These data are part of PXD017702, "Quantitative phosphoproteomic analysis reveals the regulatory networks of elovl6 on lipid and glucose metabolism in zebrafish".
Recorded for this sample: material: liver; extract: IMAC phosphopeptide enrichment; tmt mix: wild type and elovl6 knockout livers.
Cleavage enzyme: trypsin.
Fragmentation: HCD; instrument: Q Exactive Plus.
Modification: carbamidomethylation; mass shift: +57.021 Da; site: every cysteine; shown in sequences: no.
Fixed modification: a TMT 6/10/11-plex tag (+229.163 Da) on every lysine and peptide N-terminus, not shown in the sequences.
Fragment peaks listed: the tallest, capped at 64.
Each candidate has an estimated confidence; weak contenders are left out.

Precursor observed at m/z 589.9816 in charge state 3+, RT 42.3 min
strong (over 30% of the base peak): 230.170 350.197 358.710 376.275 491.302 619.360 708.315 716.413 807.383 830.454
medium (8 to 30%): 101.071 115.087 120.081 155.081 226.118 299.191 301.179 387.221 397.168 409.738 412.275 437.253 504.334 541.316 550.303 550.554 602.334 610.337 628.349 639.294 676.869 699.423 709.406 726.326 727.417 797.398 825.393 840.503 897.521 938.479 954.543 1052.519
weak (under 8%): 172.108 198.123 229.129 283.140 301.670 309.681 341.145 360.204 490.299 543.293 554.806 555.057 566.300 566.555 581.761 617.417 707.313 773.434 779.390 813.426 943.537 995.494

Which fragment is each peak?
y4^2+ = 358.710, y2 = 491.302, y1 = 376.275, b5-H2O = 807.383, y3 = 619.360, b4-H2O = 708.315, y6 = 830.454, y4-NH3^2+ = 350.197, cleaved tag = 230.170, y4 = 716.413, int(PQ) = 226.118, b3 = 639.294, y3-NH3 = 602.334, int(GP) = 155.081, b5-H3PO4 = 727.417, b8-H3PO4 = 954.543, b8 = 1052.519, b3-H3PO4 = 541.316, y5^2+ = 387.221, b2-H3PO4 = 412.275, b6-H3PO4 = 840.503, b1 = 397.168, b4 = 726.326, b7-H3PO4 = 897.521, a5 = 797.398, b5 = 825.393, b6 = 938.479, b4-H3PO4 = 628.349, imm(Q) = 101.071, y3-H2O^2+ = 301.179, y5 = 773.434, int(PQD) = 341.145, y6-NH3 = 813.426, b7 = 995.494, int(PQ-CO) = 198.123, y7 = 943.537, y3-NH3^2+ = 301.670, int(GPQ) = 283.140

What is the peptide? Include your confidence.
S(ph)LESVLGGPQDK (prob. 99%)

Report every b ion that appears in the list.
b1, b3, b4, b5, b6, b7 and b8.

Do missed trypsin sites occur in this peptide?
No, none.